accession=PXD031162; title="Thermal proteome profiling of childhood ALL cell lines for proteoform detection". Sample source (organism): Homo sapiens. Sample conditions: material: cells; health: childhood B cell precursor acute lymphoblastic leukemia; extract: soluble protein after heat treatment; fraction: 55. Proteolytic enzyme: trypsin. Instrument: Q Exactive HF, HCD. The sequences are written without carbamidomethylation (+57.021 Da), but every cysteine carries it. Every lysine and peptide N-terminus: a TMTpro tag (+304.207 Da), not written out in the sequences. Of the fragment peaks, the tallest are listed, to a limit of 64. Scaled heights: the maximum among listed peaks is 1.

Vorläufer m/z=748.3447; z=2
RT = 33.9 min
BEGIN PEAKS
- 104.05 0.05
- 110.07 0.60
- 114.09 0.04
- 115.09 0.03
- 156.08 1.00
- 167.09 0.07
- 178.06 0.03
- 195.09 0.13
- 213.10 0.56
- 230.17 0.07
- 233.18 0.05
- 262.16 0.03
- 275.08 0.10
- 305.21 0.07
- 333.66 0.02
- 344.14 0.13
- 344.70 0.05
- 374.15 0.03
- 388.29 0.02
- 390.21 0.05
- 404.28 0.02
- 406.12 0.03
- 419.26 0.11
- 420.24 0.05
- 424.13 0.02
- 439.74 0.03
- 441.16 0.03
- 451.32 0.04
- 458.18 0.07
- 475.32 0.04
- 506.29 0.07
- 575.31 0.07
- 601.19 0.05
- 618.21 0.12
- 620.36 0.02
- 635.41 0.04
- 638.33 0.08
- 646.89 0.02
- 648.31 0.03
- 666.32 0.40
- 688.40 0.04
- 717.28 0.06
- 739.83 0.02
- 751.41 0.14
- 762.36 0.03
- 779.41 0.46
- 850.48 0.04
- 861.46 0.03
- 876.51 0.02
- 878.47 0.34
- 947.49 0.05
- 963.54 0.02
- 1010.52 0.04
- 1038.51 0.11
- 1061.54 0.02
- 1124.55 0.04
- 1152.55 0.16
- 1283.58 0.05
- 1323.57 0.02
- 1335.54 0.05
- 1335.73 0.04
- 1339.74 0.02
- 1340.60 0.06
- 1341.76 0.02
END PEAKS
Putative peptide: NSCIVCNMGH, 99%
Mods: only the fixed ones
Precursor error: +3.1 ppm
Share of listed intensity explained: 81%
Cleavages seen: 9 of 9
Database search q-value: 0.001
Observed mass: 1494.675 Da
Specificity: one end was not made by the enzyme
Order not shown by the fragments: none
Assigned peaks:
m/z 104.05: immonium M
m/z 110.07: immonium H
m/z 156.08: y1
m/z 195.09: y2-H2O
m/z 213.10: y2
m/z 275.08: int(CN)
m/z 305.21: whole tag
m/z 344.14: y3
m/z 374.15: int(VCN)
m/z 406.12: int(CNM)
m/z 419.26: b1
m/z 441.16: y4-NH3
m/z 458.18: y4
m/z 506.29: b2
m/z 601.19: y5-NH3
m/z 618.21: y5
m/z 638.33: a3
m/z 648.31: b3-H2O
m/z 666.32: b3
m/z 717.28: y6
m/z 739.83: parent-NH3++
m/z 751.41: a4
m/z 779.41: b4
m/z 850.48: a5
m/z 878.47: b5
m/z 1038.51: b6
m/z 1124.55: a7
m/z 1152.55: b7
m/z 1283.58: b8
m/z 1340.60: b9